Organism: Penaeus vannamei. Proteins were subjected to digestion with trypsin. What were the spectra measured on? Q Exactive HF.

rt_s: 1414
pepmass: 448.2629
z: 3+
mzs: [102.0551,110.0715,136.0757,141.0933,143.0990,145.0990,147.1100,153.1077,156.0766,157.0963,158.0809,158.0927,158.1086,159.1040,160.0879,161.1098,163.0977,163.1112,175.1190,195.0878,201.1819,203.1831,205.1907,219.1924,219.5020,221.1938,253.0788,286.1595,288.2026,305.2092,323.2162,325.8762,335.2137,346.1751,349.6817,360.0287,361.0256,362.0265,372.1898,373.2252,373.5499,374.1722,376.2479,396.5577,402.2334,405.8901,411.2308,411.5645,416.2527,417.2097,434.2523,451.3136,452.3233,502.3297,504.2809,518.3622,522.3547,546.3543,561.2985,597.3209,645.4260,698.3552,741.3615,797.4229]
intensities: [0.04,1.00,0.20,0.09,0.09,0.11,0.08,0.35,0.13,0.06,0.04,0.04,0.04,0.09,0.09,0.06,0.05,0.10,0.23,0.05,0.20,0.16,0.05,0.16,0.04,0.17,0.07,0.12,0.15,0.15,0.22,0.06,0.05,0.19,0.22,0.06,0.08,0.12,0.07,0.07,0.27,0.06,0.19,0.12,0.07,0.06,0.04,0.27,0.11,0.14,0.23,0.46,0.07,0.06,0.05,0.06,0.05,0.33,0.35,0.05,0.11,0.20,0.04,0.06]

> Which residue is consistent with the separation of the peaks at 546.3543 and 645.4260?
It works out to 99.0717, which fits valine (V) (residue mass 99.0684).

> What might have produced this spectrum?
(itraq8)-AAVVHGSELR
Assignment confidence: firm

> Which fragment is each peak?
  102.0551 imm(E)
  110.0715 imm(H)
  158.0927 y1-NH3
  175.1190 y1
  288.2026 y2
  349.6817 y6++
  376.2479 b1
  504.2809 y4
  518.3622 a3
  546.3543 b3
  561.2985 y5
  645.4260 b4
  698.3552 y6
  797.4229 y7

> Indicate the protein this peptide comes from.
Na(+)/K(+)-exchanging ATPase (C7M84_013239, A0A423SWH3), residues 852 to 861 (not unique: other genes encoding it, 2).

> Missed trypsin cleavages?
Missed cleavages: none.

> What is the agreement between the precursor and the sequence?
Using the theoretical m/z of 448.2630, one obtains an error of -0.2 ppm.

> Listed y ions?
y1, y2, y4, y5, y6 and y7.